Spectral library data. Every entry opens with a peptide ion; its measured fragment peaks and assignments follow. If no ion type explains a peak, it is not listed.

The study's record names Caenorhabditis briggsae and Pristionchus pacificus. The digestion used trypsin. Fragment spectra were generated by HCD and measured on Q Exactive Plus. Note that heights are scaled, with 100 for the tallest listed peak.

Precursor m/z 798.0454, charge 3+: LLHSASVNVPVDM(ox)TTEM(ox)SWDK
169.134: 16 int VP-CO
197.129: 12 int VP
262.140: 12 y2
263.070: 5 int DM(ox)
312.156: 17 int PVD
364.235: 9 b3
402.724: 3 b8-H2O++
403.216: 5 b8-NH3++
411.727: 20 b8++
448.218: 4 y3
451.268: 3 b4
452.259: 3 b9-H2O++
459.190: 8 int PVDM(ox)
461.261: 10 b9++
504.294: 4 b5-H2O
509.786: 7 b10++
522.307: 6 b5
535.250: 11 y4
580.737: 3 y9++
591.324: 3 b6-H2O
609.335: 9 b6
629.243: 4 y10-H2O++
629.743: 4 y10-NH3++
638.250: 4 y10++
682.284: 7 y5
690.395: 13 b7-H2O
704.309: 21 y12-CH4SO++
708.404: 12 b7
727.304: 16 y12-H2O++
736.308: 100 y12++
785.845: 5 y13++
804.440: 5 b8-H2O
811.331: 8 y6
822.447: 74 b8
848.378: 3 y7-CH4SO
903.509: 7 b9-H2O
912.377: 15 y7
921.516: 99 b9
949.433: 3 y8-CH4SO
1013.422: 17 y8
1096.464: 7 y9-CH4SO
1117.644: 7 b11
1160.459: 8 y9
1211.496: 14 y10-CH4SO
1232.673: 3 b12
1275.492: 29 y10
1374.558: 10 y11
1407.611: 16 y12-CH4SO
1453.610: 7 y12-H2O
1471.608: 33 y12
Estimated confidence: 0.99

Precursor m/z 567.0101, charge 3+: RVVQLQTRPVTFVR
120.081: 40 b2-NH3++
158.092: 10 y1-NH3
175.119: 71 y1
404.230: 12 y3-NH3
491.303: 19 b8++
522.301: 11 y4
561.003: 17 precursor-H2O+++
561.335: 100 precursor-NH3+++
639.887: 15 b11++
713.423: 36 b12++
718.431: 41 y6
722.423: 19 y12++
762.957: 49 b13++
771.962: 23 y13++
Estimated confidence: 0.99

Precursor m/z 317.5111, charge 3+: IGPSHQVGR
70.066: 9 imm(P)
72.082: 2 imm(V)
86.097: 100 imm(L/I)
110.072: 4 imm(H)
127.087: 6 int GP-CO
143.118: 3 a2
155.081: 3 int GP
171.113: 5 b2
175.119: 2 y1
232.140: 3 y2
242.114: 1 int GPS
260.809: 4 y7+++
298.667: 10 y5++
331.208: 3 y3
333.176: 2 y6-H2O++
342.182: 5 y6++
379.173: 1 int GPSH
381.704: 1 y7-H2O++
390.709: 9 y7++
410.216: 2 y8-H2O++
419.220: 30 y8++
442.242: 1 y4-NH3
459.268: 5 y4
596.326: 3 y5
683.360: 6 y6
Estimated confidence: 0.99